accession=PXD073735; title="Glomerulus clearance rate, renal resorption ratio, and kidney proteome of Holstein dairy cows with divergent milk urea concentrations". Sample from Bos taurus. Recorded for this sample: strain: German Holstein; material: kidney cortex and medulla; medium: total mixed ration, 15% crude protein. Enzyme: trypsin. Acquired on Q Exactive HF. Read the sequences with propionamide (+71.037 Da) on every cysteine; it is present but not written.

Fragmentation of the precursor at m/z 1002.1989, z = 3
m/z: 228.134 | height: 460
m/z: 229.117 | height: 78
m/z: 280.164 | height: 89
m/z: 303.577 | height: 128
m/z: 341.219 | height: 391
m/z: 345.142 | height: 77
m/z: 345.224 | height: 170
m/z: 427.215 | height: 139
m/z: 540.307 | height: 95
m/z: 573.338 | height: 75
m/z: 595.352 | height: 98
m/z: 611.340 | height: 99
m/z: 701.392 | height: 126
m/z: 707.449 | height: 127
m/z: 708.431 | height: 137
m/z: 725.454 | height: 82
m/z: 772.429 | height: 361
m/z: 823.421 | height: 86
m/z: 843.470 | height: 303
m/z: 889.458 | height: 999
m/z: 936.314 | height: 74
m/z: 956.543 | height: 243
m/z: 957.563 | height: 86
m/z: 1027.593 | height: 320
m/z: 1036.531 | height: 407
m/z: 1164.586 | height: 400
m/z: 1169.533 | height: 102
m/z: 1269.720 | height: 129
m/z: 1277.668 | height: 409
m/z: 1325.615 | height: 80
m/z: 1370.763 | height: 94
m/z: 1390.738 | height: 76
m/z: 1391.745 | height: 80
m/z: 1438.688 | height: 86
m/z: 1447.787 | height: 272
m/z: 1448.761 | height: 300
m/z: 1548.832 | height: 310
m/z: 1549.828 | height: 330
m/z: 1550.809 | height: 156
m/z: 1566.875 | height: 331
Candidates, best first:
1) TQDVNYMFGIVGIPVTEIALAAQEVGIR (0.90)
Modifications: none; Elemental formula: C135H218N34O41S; Taxon: Bos taurus; Measured neutral mass: 3003.575 Da
Fragment ions:
ion	m/z
y7	772.429
y15	1566.875
y15-NH3	1549.828
y10	1027.593
y8	843.470
y9	956.543
y3	345.224
int PVTE	427.215
y12	1269.720
y6	701.392
b10	1169.533
int PVTEIA	611.340
y13	1370.763
b13	1438.688
b12	1325.615
b3	345.142
y5	573.338